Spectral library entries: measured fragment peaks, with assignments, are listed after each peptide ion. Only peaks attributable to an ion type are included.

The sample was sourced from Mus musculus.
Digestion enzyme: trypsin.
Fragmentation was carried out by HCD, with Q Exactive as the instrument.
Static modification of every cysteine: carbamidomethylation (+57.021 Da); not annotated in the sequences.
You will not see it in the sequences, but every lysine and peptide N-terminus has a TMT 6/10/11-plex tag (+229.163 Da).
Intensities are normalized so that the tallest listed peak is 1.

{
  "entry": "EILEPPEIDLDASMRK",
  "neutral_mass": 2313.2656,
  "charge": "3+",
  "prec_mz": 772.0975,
  "peaks": {"102.055": [0.06, "imm E"],"195.113": [0.06, "int PP"],"199.108": [0.07, "int EP-CO"],"215.139": [0.04, "int LE-CO"],"227.103": [0.15, "int EP"],"229.119": [0.05, "int ID"],"230.170": [0.97, "intact tag"],"243.134": [0.06, "int LE"],"324.155": [0.18, "int EPP"],"331.218": [0.32, "a(1)"],"340.186": [0.04, "int LEP"],"359.213": [0.94, "b(1)"],"376.276": [0.34, "y(1)"],"402.242": [0.04, "y(5)-H2O²⁺"],"402.734": [0.05, "y(5)-NH3²⁺"],"411.247": [1.00, "y(5)²⁺"],"437.240": [0.06, "int LEPP"],"444.302": [0.22, "a(2)"],"455.214": [0.08, "int PEID"],"472.297": [0.67, "b(2)"],"515.351": [0.07, "y(2)-NH3"],"525.303": [0.45, "y(7)²⁺"],"552.267": [0.22, "int PPEID"],"557.386": [0.08, "a(3)"],"585.381": [0.61, "b(3)"],"639.358": [0.10, "y(9)²⁺"],"646.390": [0.07, "y(3)-NH3"],"686.429": [0.16, "a(4)"],"714.424": [0.97, "b(4)"],"733.423": [0.09, "y(4)-NH3"],"752.406": [0.14, "y(11)²⁺"],"752.907": [0.15, "y(11)²⁺ isotope"],"791.928": [0.04, "y(12)-H2O²⁺"],"792.426": [0.05, "y(12)-NH3²⁺"],"800.932": [0.51, "y(12)²⁺"],"804.461": [0.09, "y(5)-NH3"],"811.476": [0.06, "b(5)"],"821.487": [0.22, "y(5)"],"919.487": [0.05, "y(6)-NH3"],"936.514": [0.07, "y(6)"],"1037.572": [0.05, "b(7)"],"1049.598": [0.08, "y(7)"],"1164.626": [0.06, "y(8)"],"1503.803": [0.04, "y(11)"],"1504.805": [0.04, "y(11) isotope"],"1600.857": [0.06, "y(12)"],"1601.861": [0.07, "y(12) isotope"]}
}
Reliability: very strong, 99%

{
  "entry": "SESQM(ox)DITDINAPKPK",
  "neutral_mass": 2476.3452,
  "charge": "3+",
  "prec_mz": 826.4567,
  "peaks": {"201.124": [0.09, "int DI-CO"],"228.134": [0.04, "int IN"],"229.119": [0.04, "int DI"],"230.170": [0.77, "intact tag"],"263.070": [0.04, "int M(ox)D"],"289.208": [0.05, "a(1)"],"312.154": [0.04, "int DIT-H2O"],"317.202": [0.12, "b(1)"],"330.166": [0.04, "int DIT"],"376.276": [0.17, "y(1)"],"418.250": [0.08, "a(2)"],"446.245": [0.21, "b(2)"],"455.318": [0.16, "y(2)-H2O"],"464.324": [0.58, "y(4)²⁺"],"473.329": [1.00, "y(2)"],"499.842": [0.25, "y(5)²⁺"],"526.356": [0.04, "int APK"],"533.277": [0.14, "b(3)"],"556.864": [0.10, "y(6)²⁺"],"613.406": [0.30, "y(7)²⁺"],"633.342": [0.09, "a(4)"],"640.397": [0.04, "int NAPK"],"661.336": [0.24, "b(4)"],"670.919": [0.06, "y(8)²⁺"],"744.372": [0.07, "b(5)-CH4SO"],"777.984": [0.04, "y(10)²⁺"],"805.124": [0.28, "prec-CH4SO³⁺"],"830.586": [0.04, "y(3)"],"859.400": [0.40, "b(6)-CH4SO"],"923.398": [0.12, "b(6)"],"927.640": [0.36, "y(4)"],"972.483": [0.09, "b(7)-CH4SO"],"998.680": [0.09, "y(5)"],"1112.719": [0.08, "y(6)"],"1188.560": [0.19, "b(9)-CH4SO"],"1252.557": [0.03, "b(9)"],"1486.725": [0.04, "b(12)-CH4SO"]}
}
Reliability: very strong, 99%